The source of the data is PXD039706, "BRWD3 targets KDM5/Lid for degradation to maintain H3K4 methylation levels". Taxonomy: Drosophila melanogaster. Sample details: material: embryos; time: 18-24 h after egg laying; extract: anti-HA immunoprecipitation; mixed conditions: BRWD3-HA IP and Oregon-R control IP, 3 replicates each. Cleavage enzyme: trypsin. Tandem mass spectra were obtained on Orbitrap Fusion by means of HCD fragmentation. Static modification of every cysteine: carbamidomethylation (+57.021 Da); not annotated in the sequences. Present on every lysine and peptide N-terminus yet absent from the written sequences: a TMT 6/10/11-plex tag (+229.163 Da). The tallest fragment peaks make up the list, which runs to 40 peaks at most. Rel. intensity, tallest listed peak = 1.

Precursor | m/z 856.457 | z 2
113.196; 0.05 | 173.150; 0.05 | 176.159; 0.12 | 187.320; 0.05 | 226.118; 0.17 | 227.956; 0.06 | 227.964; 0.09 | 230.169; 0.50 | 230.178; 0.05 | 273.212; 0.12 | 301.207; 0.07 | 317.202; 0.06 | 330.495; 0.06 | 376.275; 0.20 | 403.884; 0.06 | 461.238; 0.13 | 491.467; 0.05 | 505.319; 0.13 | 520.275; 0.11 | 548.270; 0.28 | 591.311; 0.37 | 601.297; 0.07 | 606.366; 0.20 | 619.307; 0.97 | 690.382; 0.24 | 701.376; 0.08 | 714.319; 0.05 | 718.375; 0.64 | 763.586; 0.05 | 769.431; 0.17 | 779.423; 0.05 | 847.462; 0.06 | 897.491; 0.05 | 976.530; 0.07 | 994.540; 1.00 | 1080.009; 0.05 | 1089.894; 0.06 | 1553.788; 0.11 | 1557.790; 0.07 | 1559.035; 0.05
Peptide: ACSAVPQYTEK, probability 0.99
Modifications: only the fixed ones
Share of listed intensity explained: 81%
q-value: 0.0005
Source protein: RH24988p (anon-EST:ParkEST066, Q9VE40)
Observed mass: 1710.899 Da
Residues the ladder does not order: none
Assignments: 226.118 is PQ internal | 230.169 is cleaved tag | 273.212 is a1+ | 301.207 is b1+ | 376.275 is y1+ | 461.238 is b2+ | 505.319 is y2+ | 520.275 is a3+ | 548.270 is b3+ | 591.311 is a4+ | 601.297 is b4-H2O+ | 606.366 is y3+ | 619.307 is b4+ | 690.382 is a5+ | 718.375 is b5+ | 769.431 is y4+ | 897.491 is y5+ | 976.530 is y6-H2O+ | 994.540 is y6+